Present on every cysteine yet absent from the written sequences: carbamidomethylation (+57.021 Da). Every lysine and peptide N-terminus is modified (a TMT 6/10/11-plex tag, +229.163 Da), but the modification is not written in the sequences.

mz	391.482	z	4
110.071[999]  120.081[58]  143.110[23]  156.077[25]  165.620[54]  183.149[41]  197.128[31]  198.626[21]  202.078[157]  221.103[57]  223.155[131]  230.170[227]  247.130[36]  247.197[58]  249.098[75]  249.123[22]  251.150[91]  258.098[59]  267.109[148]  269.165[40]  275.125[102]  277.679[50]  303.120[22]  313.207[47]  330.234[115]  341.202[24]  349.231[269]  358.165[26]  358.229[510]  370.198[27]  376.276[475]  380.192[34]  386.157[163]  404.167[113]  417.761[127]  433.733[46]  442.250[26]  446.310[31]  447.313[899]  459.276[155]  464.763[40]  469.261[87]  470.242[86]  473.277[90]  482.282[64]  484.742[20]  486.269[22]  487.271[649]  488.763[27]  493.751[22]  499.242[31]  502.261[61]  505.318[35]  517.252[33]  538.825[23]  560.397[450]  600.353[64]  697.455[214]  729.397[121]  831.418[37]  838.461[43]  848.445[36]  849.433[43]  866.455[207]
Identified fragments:
- 376.276: y1 +K
- 447.313: y2 +A
- 560.397: y3 +I
- 697.455: y4 +H
- 349.231: y4++
- 417.761: y5++ +H
- 482.282: y6++ +E
- 538.825: y7++ +I
- 358.229: b1 +Q
- 487.271: b2 +E
- 600.353: b3 +I
- 729.397: b4 +E
- 866.455: b5 +H
- 433.733: b5++
- 502.261: b6++ +H
- 473.277: y6-H2O++
- 469.261: b2-H2O
- 470.242: b2-NH3
- 848.445: b5-H2O
- 849.433: b5-NH3
- 493.751: b6-NH3++
- 330.234: a1
- 459.276: a2
- 838.461: a5
- 223.155: HI-CO internal
- 247.130: HH-CO internal
- 249.098: EH-H2O internal
- 251.150: HI internal
- 267.109: EH internal
- 275.125: HH internal
- 380.192: IEH internal
- 386.157: EHH-H2O internal
- 404.167: EHH internal
- 517.252: IEHH internal
- 110.071: immonium H
- 230.170: intact tag
Peptide call: QEIEHHIAK
Estimated probability: 0.99
Also possible: none in contention
Mods: only the fixed ones; Calculated monoisotopic mass: 1561.8982 Da; Explained intensity: 86%; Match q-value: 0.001; Source protein: TonB-dependent receptor (EU348_05590, A0A411DJZ5); Measured neutral mass: 1561.899 Da; Order taken from the database: none

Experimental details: The sample is from Chryseobacterium sp. P567. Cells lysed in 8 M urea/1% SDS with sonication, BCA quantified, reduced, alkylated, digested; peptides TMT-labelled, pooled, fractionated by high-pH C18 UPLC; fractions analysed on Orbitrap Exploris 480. Recorded for this sample: strain: WX1; material: cells; time: 24 h; medium: doxycycline degradation medium. The protease here was trypsin. Acquisition: HCD on Orbitrap Exploris 480.